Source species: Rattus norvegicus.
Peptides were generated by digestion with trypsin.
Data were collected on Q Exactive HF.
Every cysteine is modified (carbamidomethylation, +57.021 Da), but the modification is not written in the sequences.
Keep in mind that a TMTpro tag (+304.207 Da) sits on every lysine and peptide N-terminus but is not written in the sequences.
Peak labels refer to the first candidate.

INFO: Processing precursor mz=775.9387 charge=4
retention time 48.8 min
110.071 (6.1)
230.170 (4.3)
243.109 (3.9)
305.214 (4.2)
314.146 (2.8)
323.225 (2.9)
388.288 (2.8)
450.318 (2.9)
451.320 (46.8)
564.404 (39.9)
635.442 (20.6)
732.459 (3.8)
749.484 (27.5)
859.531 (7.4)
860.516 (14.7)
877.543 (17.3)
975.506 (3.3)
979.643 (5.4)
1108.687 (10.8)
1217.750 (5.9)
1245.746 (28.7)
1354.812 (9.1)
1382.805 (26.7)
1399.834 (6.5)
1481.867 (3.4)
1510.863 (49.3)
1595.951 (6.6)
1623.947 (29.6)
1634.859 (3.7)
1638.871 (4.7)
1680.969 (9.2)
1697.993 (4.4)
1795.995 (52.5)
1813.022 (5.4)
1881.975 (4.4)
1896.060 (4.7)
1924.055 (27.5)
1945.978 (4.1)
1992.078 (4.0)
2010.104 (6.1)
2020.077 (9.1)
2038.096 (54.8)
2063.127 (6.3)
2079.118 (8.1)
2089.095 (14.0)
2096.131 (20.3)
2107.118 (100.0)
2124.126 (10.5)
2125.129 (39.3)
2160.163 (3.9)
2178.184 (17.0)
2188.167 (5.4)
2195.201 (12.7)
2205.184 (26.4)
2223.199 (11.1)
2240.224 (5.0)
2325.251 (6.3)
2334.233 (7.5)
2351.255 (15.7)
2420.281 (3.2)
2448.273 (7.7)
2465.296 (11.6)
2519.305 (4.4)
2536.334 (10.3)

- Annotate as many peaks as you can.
  110.071 (H immonium); 243.109 (int. QN); 305.214 (cleaved tag); 314.146 (int. QNA); 451.320 (y1+); 564.404 (y2+); 635.442 (y3+); 732.459 (y4-NH3+); 749.484 (y4+); 860.516 (y5-NH3+); 877.543 (y5+); 979.643 (b3+); 1108.687 (b4+); 1217.750 (a5+); 1245.746 (b5+); 1354.812 (a6+); 1382.805 (b6+); 1510.863 (b7+); 1595.951 (a8+); 1623.947 (b8+); 1680.969 (b9+); 1795.995 (b10+); 1896.060 (a11+); 1924.055 (b11+); 2010.104 (a12+); 2020.077 (b12-H2O+); 2038.096 (b12+); 2107.118 (b13-H2O+); 2125.129 (b13+); 2334.233 (b15-H2O+); 2448.273 (b16-H2O+); 2519.305 (b17-H2O+)

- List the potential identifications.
  KLEEHHQIGDQNSVQNALK (99%)